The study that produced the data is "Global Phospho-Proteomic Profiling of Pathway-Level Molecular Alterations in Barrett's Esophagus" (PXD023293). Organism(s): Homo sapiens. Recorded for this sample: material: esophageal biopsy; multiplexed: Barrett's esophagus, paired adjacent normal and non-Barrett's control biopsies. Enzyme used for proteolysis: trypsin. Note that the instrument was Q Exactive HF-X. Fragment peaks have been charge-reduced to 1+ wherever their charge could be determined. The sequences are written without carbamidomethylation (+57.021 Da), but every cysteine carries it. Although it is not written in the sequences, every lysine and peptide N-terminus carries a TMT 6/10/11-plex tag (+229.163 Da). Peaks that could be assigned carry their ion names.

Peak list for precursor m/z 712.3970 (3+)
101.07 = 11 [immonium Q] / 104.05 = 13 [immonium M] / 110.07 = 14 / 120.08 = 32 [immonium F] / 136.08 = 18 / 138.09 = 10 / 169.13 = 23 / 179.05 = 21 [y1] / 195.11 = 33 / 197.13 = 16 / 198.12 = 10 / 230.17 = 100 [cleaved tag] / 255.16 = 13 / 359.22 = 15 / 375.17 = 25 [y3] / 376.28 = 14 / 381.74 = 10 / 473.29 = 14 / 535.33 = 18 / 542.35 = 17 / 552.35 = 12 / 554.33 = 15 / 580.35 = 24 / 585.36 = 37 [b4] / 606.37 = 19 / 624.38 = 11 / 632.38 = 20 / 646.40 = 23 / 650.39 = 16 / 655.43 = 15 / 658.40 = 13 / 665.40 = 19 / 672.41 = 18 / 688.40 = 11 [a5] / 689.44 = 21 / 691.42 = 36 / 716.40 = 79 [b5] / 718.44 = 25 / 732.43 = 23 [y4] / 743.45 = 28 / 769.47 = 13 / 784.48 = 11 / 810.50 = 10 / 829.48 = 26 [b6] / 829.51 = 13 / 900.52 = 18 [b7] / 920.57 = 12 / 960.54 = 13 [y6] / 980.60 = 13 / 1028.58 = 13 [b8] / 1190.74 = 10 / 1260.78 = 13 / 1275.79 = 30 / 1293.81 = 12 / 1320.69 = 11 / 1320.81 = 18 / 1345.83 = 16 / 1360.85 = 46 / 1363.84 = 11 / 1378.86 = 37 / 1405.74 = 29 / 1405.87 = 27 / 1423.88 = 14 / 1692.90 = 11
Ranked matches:
1. INAGMLAQFIDKPVC - almost certain, 99%
Modifications: only the fixed ones; Bonds covered: 9 of 14; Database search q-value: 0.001; Peptide ends: one end was not made by the enzyme; Order taken from the database: I1-G4, I10-D11, P13-V14